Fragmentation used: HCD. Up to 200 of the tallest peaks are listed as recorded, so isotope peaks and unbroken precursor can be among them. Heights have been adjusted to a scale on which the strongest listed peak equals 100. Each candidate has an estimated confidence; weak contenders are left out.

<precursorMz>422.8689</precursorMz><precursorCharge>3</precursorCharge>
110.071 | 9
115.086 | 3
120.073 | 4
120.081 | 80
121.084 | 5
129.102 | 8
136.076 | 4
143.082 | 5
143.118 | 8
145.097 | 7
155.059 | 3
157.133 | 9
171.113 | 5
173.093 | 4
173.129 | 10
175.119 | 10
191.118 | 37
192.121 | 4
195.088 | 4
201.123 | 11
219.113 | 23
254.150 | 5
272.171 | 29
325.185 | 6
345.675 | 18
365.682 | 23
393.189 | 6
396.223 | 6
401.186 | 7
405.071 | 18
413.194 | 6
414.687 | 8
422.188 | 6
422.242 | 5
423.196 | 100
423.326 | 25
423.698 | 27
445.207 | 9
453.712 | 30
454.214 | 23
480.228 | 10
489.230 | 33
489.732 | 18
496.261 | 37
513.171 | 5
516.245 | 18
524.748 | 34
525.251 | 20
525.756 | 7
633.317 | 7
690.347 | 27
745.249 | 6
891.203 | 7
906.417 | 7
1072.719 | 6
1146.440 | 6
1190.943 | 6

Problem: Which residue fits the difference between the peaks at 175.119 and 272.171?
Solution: Observed 97.052, residue mass 97.053, matched to proline (P).

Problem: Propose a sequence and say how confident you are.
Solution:
  AFAASEGHSHPR - 99%

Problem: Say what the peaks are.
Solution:
* 120.081 = immonium F
* 496.261 = y4
* 191.118 = a2
* 524.748 = y10 2+
* 489.230 = y9 2+
* 453.712 = y8 2+
* 272.171 = y2
* 690.347 = y6
* 219.113 = b2
* 454.214 = y8 2+ isotope
* 525.251 = y10 2+ isotope
* 345.675 = y6 2+
* 489.732 = y9 2+ isotope
* 480.228 = y9-H2O 2+
* 175.119 = y1
* 110.071 = immonium H
* 525.756 = y10 2+ 2nd isotope
* 401.186 = y7-H2O 2+
* 906.417 = y8
* 633.317 = y5
* 121.084 = immonium F isotope
* 143.082 = AA internal
* 195.088 = GH internal
* 192.121 = a2 isotope
* 115.086 = AA-CO internal